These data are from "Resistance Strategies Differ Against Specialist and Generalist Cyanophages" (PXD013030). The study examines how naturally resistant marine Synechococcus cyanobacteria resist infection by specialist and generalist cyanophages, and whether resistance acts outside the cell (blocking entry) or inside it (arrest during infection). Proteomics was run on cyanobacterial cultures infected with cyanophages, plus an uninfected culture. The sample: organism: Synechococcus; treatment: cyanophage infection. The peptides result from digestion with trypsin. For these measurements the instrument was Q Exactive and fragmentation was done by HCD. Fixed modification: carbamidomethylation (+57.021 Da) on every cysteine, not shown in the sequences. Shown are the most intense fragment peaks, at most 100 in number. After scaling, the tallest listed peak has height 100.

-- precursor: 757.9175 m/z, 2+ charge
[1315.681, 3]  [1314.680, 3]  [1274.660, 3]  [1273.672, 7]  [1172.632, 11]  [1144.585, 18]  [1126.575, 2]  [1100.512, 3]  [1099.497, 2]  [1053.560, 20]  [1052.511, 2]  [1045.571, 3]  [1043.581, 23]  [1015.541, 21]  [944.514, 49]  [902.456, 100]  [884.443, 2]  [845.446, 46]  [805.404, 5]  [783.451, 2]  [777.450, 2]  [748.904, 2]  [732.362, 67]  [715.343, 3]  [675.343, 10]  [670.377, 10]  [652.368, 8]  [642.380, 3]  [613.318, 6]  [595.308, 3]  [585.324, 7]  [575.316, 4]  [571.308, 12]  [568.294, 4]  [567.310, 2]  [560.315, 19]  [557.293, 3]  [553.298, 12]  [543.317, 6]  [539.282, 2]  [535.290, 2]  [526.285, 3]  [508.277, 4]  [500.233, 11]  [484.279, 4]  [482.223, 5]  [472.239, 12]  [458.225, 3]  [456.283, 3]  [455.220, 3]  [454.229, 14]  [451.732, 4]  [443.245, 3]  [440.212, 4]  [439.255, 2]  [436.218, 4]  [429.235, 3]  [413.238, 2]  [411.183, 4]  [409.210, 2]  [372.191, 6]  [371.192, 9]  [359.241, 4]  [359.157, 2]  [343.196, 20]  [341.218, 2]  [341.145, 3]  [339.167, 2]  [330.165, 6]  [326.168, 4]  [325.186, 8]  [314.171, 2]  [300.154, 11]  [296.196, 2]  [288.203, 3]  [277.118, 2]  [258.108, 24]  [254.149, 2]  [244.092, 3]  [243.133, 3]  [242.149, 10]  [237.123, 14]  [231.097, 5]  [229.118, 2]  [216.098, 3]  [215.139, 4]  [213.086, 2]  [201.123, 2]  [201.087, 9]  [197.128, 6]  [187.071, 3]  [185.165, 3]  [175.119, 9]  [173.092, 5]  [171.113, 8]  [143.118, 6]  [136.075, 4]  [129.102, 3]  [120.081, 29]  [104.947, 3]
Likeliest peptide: GALTEVVIGDGNTLR, 0.90
Mods: none | Intensity explained: 48% | Cleavages seen: 11 of 14 | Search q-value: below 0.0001
Ions assigned: 175.119 = y1 +R, 288.203 = y2 +L, 560.315 = y5 +GNT, 675.343 = y6 +D, 732.362 = y7 +G, 845.446 = y8 +I, 944.514 = y9 +V, 1043.581 = y10 +V, 1172.632 = y11 +E, 1273.672 = y12 +T, 242.149 = b3 +GAL, 343.196 = b4 +T, 472.239 = b5 +E, 571.308 = b6 +V, 670.377 = b7 +V, 1126.575 = b12, 715.343 = y7-NH3, 325.186 = b4-H2O, 454.229 = b5-H2O, 553.298 = b6-H2O, 652.368 = b7-H2O, 642.380 = a7, 748.904 = p-H2O++, 143.118 = internal IG-CO, 171.113 = internal IG, 197.128 = internal LT-H2O, 201.123 = internal EV-CO, 213.086 = internal TE-H2O, 215.139 = internal LT, 216.098 = internal NT, 229.118 = internal EV, 231.097 = internal TE, 330.165 = internal TEV, 429.235 = internal TEVV
Probable second peptide in the scan: AEGLELPTETDALR [z=2] - 201.087 = b2, 258.108 = b3, 359.241 = y3, 371.192 = b4, 500.233 = b5, 575.316 = y5, 613.318 = b6, 805.404 = y7, 902.456 = y8, 1015.541 = y9, 1144.585 = y10, 1314.680 = y12